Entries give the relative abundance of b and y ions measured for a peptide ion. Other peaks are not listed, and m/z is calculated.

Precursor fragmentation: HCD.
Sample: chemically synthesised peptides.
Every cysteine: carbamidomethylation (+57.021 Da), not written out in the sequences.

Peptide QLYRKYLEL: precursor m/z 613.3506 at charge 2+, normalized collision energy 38
132.1019 / 45 y1; 242.1499 / 16 b2; 261.1445 / 17 y2; 405.2133 / 9 b3; 426.7400 / 8 b6++; 483.2820 / 9 b7++
547.8033 / 29 b8++; 561.3143 / 39 b4; 689.4093 / 50 b5; 821.4880 / 20 y6; 852.4727 / 46 b6; 965.5567 / 22 b7
984.5513 / 100 y7; 1094.5994 / 17 b8; 1097.6354 / 38 y8

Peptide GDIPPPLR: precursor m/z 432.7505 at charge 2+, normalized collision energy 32
173.0557 / 4 b2; 175.1190 / 7 y1; 241.6579 / 36 y4++; 286.1397 / 2 b3; 288.2030 / 1 y2; 290.1843 / 69 y5++
385.2558 / 21 y3; 482.3085 / 60 y4; 579.3613 / 100 y5; 692.4454 / 2 y6

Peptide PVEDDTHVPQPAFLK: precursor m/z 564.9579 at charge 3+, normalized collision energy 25
147.1128 / 8 y1; 197.1284 / 21 b2; 260.1969 / 4 y2; 326.1711 / 4 b3; 397.6694 / 95 b7++; 400.7369 / 43 y7++
407.2653 / 2 y3; 441.1980 / 2 b4; 447.2036 / 67 b8++; 450.2711 / 6 y8++; 518.8005 / 2 y9++; 559.7593 / 5 b10++
569.3244 / 21 y10++; 575.3552 / 19 y5; 626.8379 / 3 y11++; 643.8042 / 7 b12++; 657.2726 / 4 b6; 684.3513 / 8 y12++
717.3384 / 5 b13++; 748.8726 / 51 y13++; 773.8804 / 2 b14++; 794.3315 / 21 b7; 798.4069 / 27 y14++; 800.4665 / 100 y7
893.4000 / 13 b8; 899.5349 / 6 y8; 1118.5112 / 2 b10

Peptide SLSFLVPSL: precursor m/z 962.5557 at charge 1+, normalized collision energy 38
132.1019 / 3 y1; 201.1234 / 100 b2; 219.1339 / 30 y2; 288.1554 / 87 b3; 316.1867 / 82 y3; 415.2551 / 9 y4
435.2238 / 34 b4; 548.3079 / 17 b5; 647.3763 / 2 b6

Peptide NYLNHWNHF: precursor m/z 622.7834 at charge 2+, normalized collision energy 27
166.0863 / 48 y1; 278.1135 / 95 b2; 303.1452 / 53 y2; 391.1976 / 58 b3; 417.1881 / 25 y3; 427.6883 / 17 y6++
484.2303 / 47 y7++; 505.2405 / 18 b4; 540.2440 / 44 b8++; 565.7620 / 49 y8++; 603.2674 / 36 y4; 642.2994 / 23 b5
740.3263 / 49 y5; 854.3693 / 100 y6; 942.4217 / 47 b7; 967.4533 / 92 y7

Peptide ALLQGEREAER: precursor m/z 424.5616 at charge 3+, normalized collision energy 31
175.1190 / 13 y1; 185.1284 / 11 b2; 298.2125 / 1 b3; 304.1616 / 1 y2; 330.6748 / 5 y5++; 375.1987 / 4 y3
395.1961 / 1 y6++; 423.7068 / 19 y7++; 487.7361 / 36 y8++; 504.2412 / 3 y4; 544.2782 / 100 y9++; 549.2829 / 1 b10++
600.8202 / 12 y10++; 846.4064 / 1 y7

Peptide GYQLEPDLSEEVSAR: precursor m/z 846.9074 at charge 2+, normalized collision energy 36
175.1190 / 17 y1; 221.0921 / 18 b2; 333.1881 / 6 y3; 349.1506 / 25 b3; 432.2565 / 8 y4; 462.2347 / 5 b4
561.2991 / 9 y5; 777.3737 / 9 y7; 890.4578 / 39 y8; 1005.4847 / 6 y9; 1102.5375 / 100 y10; 1231.5801 / 15 y11
1344.6642 / 11 y12